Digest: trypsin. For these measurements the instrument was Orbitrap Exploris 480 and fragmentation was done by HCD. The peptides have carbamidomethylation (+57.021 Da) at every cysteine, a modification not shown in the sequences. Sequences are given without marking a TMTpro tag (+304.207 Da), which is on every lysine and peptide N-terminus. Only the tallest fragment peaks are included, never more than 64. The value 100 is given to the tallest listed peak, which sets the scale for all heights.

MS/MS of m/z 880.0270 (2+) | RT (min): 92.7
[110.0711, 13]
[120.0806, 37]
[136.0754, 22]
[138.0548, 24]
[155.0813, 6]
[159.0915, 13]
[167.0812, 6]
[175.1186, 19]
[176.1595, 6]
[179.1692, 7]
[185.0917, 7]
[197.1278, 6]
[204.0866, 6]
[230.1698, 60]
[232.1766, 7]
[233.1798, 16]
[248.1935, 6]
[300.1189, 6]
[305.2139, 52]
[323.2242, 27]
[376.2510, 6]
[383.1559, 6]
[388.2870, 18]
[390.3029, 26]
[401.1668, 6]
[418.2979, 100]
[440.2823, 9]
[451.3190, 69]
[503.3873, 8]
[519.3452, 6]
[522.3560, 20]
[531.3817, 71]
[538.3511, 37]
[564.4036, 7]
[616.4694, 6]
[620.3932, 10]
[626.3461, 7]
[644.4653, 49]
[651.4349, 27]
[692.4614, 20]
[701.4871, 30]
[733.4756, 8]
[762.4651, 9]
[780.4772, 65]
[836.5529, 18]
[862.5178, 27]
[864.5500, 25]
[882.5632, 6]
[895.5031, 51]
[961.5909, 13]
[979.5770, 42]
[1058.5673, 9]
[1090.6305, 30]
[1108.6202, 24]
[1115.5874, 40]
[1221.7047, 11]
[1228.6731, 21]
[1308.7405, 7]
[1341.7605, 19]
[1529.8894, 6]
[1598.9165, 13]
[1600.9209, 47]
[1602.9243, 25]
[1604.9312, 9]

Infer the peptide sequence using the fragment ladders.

Taking the precursor at m/z 880.0270 with its charge of 2+, we get a neutral mass of 1758.039 Da.

y ions read from the C-terminal end; the starting point is water plus a proton (19.018):
y1 451.3190: +432.3012 = K(+304.21)
y2 538.3511: +87.0321 = S
y3 651.4349: +113.0838 = L/I
y4 780.4772: +129.0423 = E
y5 895.5031: +115.0259 = maybe D
y6 1058.5673: +163.0642 = Y
y7 1115.5874: +57.0201 = G
y8 1228.6731: +113.0857 = L/I
y9 1341.7605: +113.0874 = L/I
MH+ exceeds the last y ion by 417.29, corresponding to L/I with the terminal +304.21

The b ladder begins at 1.007 (a proton) and is read from the N-terminus:
b1 418.2979: +417.2906 = L/I with the terminal +304.21
b2 531.3817: +113.0838 = L/I
b3 644.4653: +113.0836 = L/I
b4 701.4871: +57.0218 = G
b5 864.5500: +163.0629 = Y
b6 979.5770: +115.0270 = maybe D
b7 1108.6202: +129.0432 = E
b8 1221.7047: +113.0845 = L/I
b9 1308.7405: +87.0358 = S
Final b -> MH+ less water: 432.30 = K(+304.21)

That gives LLLGY(115.0270 Da)ELSK; these steps do not settle the rest. L stands for leucine or isoleucine, which have the same mass.

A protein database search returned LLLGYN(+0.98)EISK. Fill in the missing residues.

The gap of 115.0270 is N(+0.98), calculated 115.027.
Its calculated mass is 1758.042 Da, and the precursor gives 1758.039.

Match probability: 99%
Peak annotations:
immonium Y: 136.0754
cleaved tag: 305.2139
a(1): 390.3029
b(1): 418.2979
y(1): 451.3190
a(2): 503.3873
b(2): 531.3817
y(2): 538.3511
a(3): 616.4694
b(3): 644.4653
y(3): 651.4349
b(4): 701.4871
y(4)-18: 762.4651
y(4): 780.4772
a(5): 836.5529
b(5): 864.5500
y(5): 895.5031
b(6): 979.5770
y(6): 1058.5673
b(7): 1108.6202
y(7): 1115.5874
b(8): 1221.7047
y(8): 1228.6731
b(9): 1308.7405
y(9): 1341.7605